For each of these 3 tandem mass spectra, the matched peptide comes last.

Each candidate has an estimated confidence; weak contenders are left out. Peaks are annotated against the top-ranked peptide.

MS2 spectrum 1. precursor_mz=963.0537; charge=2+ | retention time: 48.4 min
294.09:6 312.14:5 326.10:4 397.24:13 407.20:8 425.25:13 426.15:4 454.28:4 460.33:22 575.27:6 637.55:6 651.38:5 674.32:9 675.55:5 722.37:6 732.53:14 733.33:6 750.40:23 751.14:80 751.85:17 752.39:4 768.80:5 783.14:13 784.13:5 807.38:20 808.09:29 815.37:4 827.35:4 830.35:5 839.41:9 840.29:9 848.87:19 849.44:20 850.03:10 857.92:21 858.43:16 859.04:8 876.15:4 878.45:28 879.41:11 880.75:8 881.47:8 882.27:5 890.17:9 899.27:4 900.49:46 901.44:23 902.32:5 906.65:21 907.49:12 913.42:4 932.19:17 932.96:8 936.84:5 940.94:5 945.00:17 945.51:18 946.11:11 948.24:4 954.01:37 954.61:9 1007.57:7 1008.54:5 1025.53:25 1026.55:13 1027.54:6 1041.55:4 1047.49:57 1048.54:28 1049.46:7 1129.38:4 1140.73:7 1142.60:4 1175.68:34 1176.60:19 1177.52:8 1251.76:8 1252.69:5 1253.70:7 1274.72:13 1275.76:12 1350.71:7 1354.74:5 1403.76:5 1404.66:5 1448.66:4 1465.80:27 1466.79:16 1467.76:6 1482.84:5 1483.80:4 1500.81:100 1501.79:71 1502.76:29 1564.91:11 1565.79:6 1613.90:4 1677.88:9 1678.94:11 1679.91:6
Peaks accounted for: 460.33 [y4] | 575.27 [y5] | 674.32 [y6] | 900.49 [y8] | 1047.49 [y9] | 1175.68 [y10] | 1274.72 [y11] | 1403.76 [y12] | 1500.81 [y13] | 751.14 [y13²⁺] | 1613.90 [y14] | 807.38 [y14²⁺] | 857.92 [y15²⁺] | 906.65 [y16²⁺] | 312.14 [b3] | 425.25 [b4] | 651.38 [b6] | 750.40 [b7] | 878.45 [b8] | 1025.53 [b9] | 1251.76 [b11] | 1350.71 [b12] | 1465.80 [b13] | 1564.91 [b14] | 783.14 [b14²⁺] | 1677.88 [b15] | 839.41 [b15²⁺] | 890.17 [b16²⁺] | 1482.84 [y13-H2O] | 294.09 [b3-H2O] | 407.20 [b4-H2O] | 732.53 [b7-H2O] | 1007.57 [b9-H2O] | 1448.66 [b13-NH3] | 397.24 [a4] | 722.37 [a7] | 954.01 [precursor-H2O²⁺] | 426.15 [b4+i] | 879.41 [b8+i] | 901.44 [y8+i] | 1026.55 [b9+i] | 1048.54 [y9+i] | 1176.60 [y10+i] | 1252.69 [b11+i] | 1275.76 [y11+i] | 1404.66 [y12+i] | 1466.79 [b13+i] | 1501.79 [y13+i] | 1565.79 [b14+i] | 1678.94 [b15+i]
Candidate: LPTLPEVKFPEVDVLTK
Certainty: 0.99
Runners-up: -
Monoisotopic mass: 1924.0921 Da; Error: +0.4 ppm; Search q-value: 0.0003; From protein: Apolipoprotein B-100 (APOB, P04114); Measured neutral mass: 1924.093 Da

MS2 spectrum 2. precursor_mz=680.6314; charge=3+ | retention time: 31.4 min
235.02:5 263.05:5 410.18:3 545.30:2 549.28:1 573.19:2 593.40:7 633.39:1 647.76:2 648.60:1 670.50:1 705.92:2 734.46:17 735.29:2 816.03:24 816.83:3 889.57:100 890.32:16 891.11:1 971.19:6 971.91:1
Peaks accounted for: 705.92 [y12²⁺] | 734.46 [y13²⁺] | 816.03 [y14²⁺] | 889.57 [y15²⁺] | 593.40 [y15³⁺] | 971.19 [y16²⁺] | 647.76 [y16³⁺] | 263.05 [b2] | 410.18 [b3] | 573.19 [b4] | 890.32 [b15²⁺] | 235.02 [a2]
Candidate: VYFYGDEISFSCHETSR
Certainty: 0.90
Runners-up: -
Monoisotopic mass: 2038.8731 Da; Error: -0.4 ppm; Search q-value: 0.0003; From protein: C4b-binding protein alpha chain (C4BPA, P04003); Measured neutral mass: 2038.872 Da

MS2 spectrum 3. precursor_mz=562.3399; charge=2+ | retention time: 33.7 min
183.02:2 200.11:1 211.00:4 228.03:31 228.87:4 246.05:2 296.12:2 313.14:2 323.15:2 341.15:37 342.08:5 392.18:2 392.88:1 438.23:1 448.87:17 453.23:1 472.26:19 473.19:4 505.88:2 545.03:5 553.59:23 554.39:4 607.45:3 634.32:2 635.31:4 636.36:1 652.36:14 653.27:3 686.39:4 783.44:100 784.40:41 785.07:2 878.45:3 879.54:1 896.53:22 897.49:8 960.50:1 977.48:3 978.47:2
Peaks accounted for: 472.26 [y4] | 686.39 [y6] | 783.44 [y7] | 392.18 [y7²⁺] | 896.53 [y8] | 448.87 [y8²⁺] | 228.03 [b2] | 341.15 [b3] | 438.23 [b4] | 652.36 [b6] | 977.48 [b9] | 211.00 [b2-NH3] | 323.15 [b3-H2O] | 634.32 [b6-H2O] | 635.31 [b6-NH3] | 200.11 [a2] | 313.14 [a3] | 553.59 [precursor-H2O²⁺] | 473.19 [y4+i] | 636.36 [b6-NH3+i] | 653.27 [b6+i] | 784.40 [y7+i] | 897.49 [y8+i] | 978.47 [b9+i]
Candidate: LNLPTLPEVK
Certainty: 0.99
Runners-up: -
Monoisotopic mass: 1122.6649 Da; Error: +0.3 ppm; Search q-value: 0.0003; From protein: Apolipoprotein B-100 (APOB, P04114); Measured neutral mass: 1122.665 Da

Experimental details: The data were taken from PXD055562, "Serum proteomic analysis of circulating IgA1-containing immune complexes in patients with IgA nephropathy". Sampled organism(s): Homo sapiens. The study asks which serum proteins travel with IgA1 in circulating immune complexes in IgA nephropathy. Serum IgA1 from patients and healthy controls was purified and separated by size exclusion chromatography into three molecular forms: immune complexes, polymeric IgA1 and monomeric IgA1. Each form was proteolytically digested and its proteome profiled by LC-MS. The digesting enzyme was trypsin. The instrument in this experiment was LTQ Orbitrap Velos. The fragment scans are low resolution (about ±0.5 m/z).